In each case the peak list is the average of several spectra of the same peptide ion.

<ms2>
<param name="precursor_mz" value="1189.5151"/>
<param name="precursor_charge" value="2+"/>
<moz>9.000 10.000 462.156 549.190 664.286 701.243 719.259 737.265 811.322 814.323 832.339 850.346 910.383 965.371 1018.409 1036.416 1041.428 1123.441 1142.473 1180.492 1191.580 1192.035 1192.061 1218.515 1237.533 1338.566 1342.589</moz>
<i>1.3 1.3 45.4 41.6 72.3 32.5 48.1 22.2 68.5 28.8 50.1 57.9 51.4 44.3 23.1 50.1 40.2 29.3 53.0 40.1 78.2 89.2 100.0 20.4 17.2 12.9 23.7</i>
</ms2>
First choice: C(+57.02)SDVSSTIDASLTMVM(+15.99)GDDMVK - 0.90; else C(+57.02)SDVSSTIDASLTMVMGDDM(+15.99)VK - 0.05
Mods: carbamidomethylation on C1 and oxidation on M16
Formula: C94H160N24O39S4
Theoretical neutral mass: 2377.0157 Da
Explained intensity: 70%
Protein: Glyceraldehyde-3-phosphate dehydrogenase A, chloroplastic (GAPA, P09315)
Protein's organism: Zea mays
Fragment matches for the leading candidate: 664.286: y6, 811.322: y7, 850.346: b8, 1142.473: y10, 910.383: y8, 832.339: b8-H2O, 1036.416: b10, 719.259: b7-H2O, 462.156: b4, 965.371: b9, 549.190: b5, 1041.428: y9, 1180.492: precursor-H2O++, 1123.441: b11, 1342.589: y12, 1018.409: b10-H2O, 737.265: b7, 1218.515: b12-H2O, 1237.533: y11-H2O

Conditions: Species: Zea mays. Fragmentation type: CID.